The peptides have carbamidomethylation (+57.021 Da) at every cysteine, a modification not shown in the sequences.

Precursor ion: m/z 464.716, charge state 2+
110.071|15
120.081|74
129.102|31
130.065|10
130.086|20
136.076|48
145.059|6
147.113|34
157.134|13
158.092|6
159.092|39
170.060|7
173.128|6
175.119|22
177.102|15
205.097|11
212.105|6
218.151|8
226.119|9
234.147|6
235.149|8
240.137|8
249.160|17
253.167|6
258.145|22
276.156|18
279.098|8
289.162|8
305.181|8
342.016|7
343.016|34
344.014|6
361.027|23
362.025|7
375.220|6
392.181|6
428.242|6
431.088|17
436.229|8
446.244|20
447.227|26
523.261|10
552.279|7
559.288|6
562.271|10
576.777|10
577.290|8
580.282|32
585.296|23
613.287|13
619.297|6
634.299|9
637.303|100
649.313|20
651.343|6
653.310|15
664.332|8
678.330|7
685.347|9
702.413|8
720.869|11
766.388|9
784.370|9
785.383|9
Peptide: SGFGGSFGGR
Conf.: 99%
Modified residues: none
Elemental formula: C40H57N13O13
Explained intensity: 29%
Bond coverage: 7 of 9
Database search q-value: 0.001
Species: Bos taurus
Measured neutral mass: 927.417 Da
Cleavage: one end was not made by the enzyme
Residues the ladder does not order: S1-G2
Fragment annotation:
110.071|15 n/a
120.081|74 F immonium
129.102|31 n/a
130.065|10 n/a
130.086|20 n/a
136.076|48 n/a
145.059|6 b2
147.113|34 n/a
157.134|13 n/a
158.092|6 y1-NH3
159.092|39 n/a
170.060|7 n/a
173.128|6 n/a
175.119|22 y1
177.102|15 n/a
205.097|11 n/a
212.105|6 n/a
218.151|8 n/a
226.119|9 n/a
234.147|6 n/a
235.149|8 n/a
240.137|8 n/a
249.160|17 n/a
253.167|6 n/a
258.145|22 n/a
276.156|18 n/a
279.098|8 n/a
289.162|8 y3
305.181|8 n/a
342.016|7 n/a
343.016|34 n/a
344.014|6 n/a
361.027|23 n/a
362.025|7 n/a
375.220|6 n/a
392.181|6 n/a
428.242|6 n/a
431.088|17 n/a
436.229|8 y4
446.244|20 n/a
447.227|26 n/a
523.261|10 y5
552.279|7 n/a
559.288|6 n/a
562.271|10 y6-H2O
576.777|10 n/a
577.290|8 n/a
580.282|32 y6
585.296|23 n/a
613.287|13 n/a
619.297|6 y7-H2O
634.299|9 n/a
637.303|100 y7
649.313|20 n/a
651.343|6 n/a
653.310|15 n/a
664.332|8 n/a
678.330|7 n/a
685.347|9 n/a
702.413|8 n/a
720.869|11 n/a
766.388|9 n/a
784.370|9 y8
785.383|9 n/a

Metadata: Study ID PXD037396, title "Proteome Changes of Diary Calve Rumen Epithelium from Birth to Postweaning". The sample material stems from Bos taurus. Sample conditions: strain: Holstein; material: rumen epithelium. Digestion of the proteins employed trypsin. Fragmentation: HCD; instrument: Q Exactive HF.